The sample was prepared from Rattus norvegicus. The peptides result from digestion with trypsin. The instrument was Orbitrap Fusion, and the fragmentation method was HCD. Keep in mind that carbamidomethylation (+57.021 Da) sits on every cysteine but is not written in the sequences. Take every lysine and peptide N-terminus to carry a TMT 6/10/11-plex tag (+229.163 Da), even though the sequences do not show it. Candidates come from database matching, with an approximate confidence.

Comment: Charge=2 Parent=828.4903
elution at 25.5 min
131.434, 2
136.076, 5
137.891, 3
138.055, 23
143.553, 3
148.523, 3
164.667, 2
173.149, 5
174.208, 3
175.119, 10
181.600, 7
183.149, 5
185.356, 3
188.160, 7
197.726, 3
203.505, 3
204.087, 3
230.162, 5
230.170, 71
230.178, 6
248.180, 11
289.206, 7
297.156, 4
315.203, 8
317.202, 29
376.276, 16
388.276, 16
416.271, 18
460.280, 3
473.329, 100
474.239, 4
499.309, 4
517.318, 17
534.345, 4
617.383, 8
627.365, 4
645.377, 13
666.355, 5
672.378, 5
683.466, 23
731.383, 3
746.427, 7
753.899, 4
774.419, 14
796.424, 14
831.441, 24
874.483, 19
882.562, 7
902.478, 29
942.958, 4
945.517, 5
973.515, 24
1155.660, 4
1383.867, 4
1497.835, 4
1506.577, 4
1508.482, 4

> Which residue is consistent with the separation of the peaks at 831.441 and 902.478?
The distance between the peaks is 71.037, which fits the residue mass of alanine (A), 71.037.

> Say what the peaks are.
| m/z | ion |
|---|---|
| 376.276 | y1 +K |
| 473.329 | y2 +P |
| 683.466 | y4 +PL |
| 882.562 | y7 +GAA |
| 317.202 | b1 +S |
| 416.271 | b2 +V |
| 517.318 | b3 +T |
| 645.377 | b4 +Q |
| 774.419 | b5 +E |
| 831.441 | b6 +G |
| 902.478 | b7 +A |
| 973.515 | b8 +A |
| 499.309 | b3-H2O |
| 627.365 | b4-H2O |
| 289.206 | a1 |
| 388.276 | a2 |
| 617.383 | a4 |
| 746.427 | a5 |
| 874.483 | a7 |
| 945.517 | a8 |
| 297.156 | int. GAAP |
| 230.170 | cleaved tag |

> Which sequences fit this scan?
SVTQEGAAPLPK - firm

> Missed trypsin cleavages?
There are none.